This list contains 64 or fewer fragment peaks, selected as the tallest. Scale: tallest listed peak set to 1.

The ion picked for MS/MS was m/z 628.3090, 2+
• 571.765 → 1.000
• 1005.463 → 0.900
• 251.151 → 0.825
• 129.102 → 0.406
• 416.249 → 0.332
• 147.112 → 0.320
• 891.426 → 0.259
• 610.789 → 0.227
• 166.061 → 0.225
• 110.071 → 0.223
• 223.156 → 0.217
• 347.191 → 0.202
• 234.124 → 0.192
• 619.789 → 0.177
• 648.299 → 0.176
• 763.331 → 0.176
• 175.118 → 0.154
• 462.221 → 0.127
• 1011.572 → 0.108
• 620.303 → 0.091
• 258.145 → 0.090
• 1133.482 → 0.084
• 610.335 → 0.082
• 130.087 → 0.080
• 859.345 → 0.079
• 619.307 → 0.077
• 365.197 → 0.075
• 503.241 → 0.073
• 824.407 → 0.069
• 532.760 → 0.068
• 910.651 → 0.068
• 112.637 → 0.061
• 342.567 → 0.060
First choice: LHNKDWDAEK (99%)
Elemental formula: C55H82N16O18
Theoretical neutral mass: 1254.5993 Da
Precursor error: +3.3 ppm
Explained intensity: 74%
Bonds covered: 8 of 9
Protein: 6-carboxy-5,6,7,8-tetrahydropterin synthase (Celly_0512, F0RA18)
Position in protein: 17-26
Annotation: {"110.071": "imm H", "129.102": "y1-H2O", "130.087": "y1-NH3", "147.112": "y1", "223.156": "a2", "251.151": "b2", "258.145": "y2-H2O", "347.191": "y3", "365.197": "b3", "462.221": "y4", "503.241": "y8^2+", "571.765": "y9^2+", "619.307": "precursor-H2O^2+", "619.789": "precursor-NH3^2+", "648.299": "y5", "763.331": "y6", "891.426": "y7", "1005.463": "y8"}

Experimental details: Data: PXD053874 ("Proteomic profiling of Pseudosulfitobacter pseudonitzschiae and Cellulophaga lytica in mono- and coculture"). The study covers Cellulophaga lytica and Pseudosulfitobacter pseudonitzschiae. Recorded for this sample: material: cells from agar colonies; medium: RMAR agar (1.2% agar). Digestion protease: trypsin. Peptides were fragmented with HCD and the spectra were recorded on Orbitrap Exploris 480.